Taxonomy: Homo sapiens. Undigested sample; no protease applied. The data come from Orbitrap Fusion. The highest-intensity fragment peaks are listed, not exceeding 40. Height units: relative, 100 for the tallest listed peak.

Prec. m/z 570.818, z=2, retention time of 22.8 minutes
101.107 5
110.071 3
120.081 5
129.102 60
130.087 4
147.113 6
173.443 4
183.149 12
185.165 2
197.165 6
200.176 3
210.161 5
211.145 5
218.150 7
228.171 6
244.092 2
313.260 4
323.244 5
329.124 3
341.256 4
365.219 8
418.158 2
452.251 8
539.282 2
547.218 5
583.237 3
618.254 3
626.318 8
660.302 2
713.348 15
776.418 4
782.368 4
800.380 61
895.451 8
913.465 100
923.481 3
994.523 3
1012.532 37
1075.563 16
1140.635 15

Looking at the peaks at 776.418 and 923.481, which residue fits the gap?
Between the peaks lies a gap of 147.063, matching phenylalanine (F), for which the residue mass is 147.068.

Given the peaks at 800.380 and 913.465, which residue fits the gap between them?
The gap is 113.085, which matches leucine or isoleucine (L/I), residue mass 113.084.

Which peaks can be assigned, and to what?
{"147.11": "y1 +K", "218.15": "y2 +A", "365.22": "y3 +F", "452.25": "y4 +S", "539.28": "y5 +S", "626.32": "y6 +S", "713.35": "y7 +S", "800.38": "y8 +S", "913.47": "y9 +I", "1012.53": "y10 +V", "228.17": "b2 +KV", "341.26": "b3 +I", "776.42": "b8", "923.48": "b9 +F", "994.52": "b10 +A", "129.10": "y1-H2O", "130.09": "y1-NH3", "782.37": "y8-H2O", "895.45": "y9-H2O", "210.16": "b2-H2O", "211.15": "b2-NH3", "323.24": "b3-H2O", "101.11": "a1", "200.18": "a2", "313.26": "a3", "1140.64": "parent", "120.08": "immonium F"}

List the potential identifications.
KVISSSSSFAK
Posterior probability: 99%